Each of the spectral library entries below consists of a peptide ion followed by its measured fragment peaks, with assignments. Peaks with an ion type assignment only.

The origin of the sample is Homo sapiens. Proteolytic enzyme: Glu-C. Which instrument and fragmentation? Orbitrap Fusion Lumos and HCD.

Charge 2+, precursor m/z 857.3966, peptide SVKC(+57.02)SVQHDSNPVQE
1438.677  32 "b13"
1243.557  100 "b11 13C"
1242.554  91 "b11"
1225.533  17 "b11-NH3"
1224.550  15 "b11-H2O"
1128.515  9 "b10"
1053.456  8 "y9"
1041.477  18 "b9"
926.447  12 "b8"
925.401  12 "y8"
848.891  7 "precursor-NH3++"
789.392  10 "b7"
783.870  9 "b14++"
719.842  17 "b13++"
670.307  34 "b12++"
661.800  15 "b12-NH3++"
621.781  55 "b11++"
612.778  10 "b11-H2O++"
569.262  8 "y5-NH3"
562.266  9 "b5"
475.234  18 "b4"
472.241  66 "y4"
455.215  13 "y4-NH3"
325.187  40 "internal-PVQ"
315.202  7 "b3"
297.193  6 "b3-H2O"
276.119  90 "y2"
259.093  89 "y2-NH3"
258.109  99 "y2-H2O"
253.094  7 "internal-HD"
228.134  8 "internal-VQ"
197.129  19 "internal-PV"
187.108  14 "b2"
169.134  24 "internal-PV-CO"
159.113  30 "a2"
148.061  7 "y1"
110.071  13 "H immonium"
101.071  10 "Q immonium"
Probability: 99%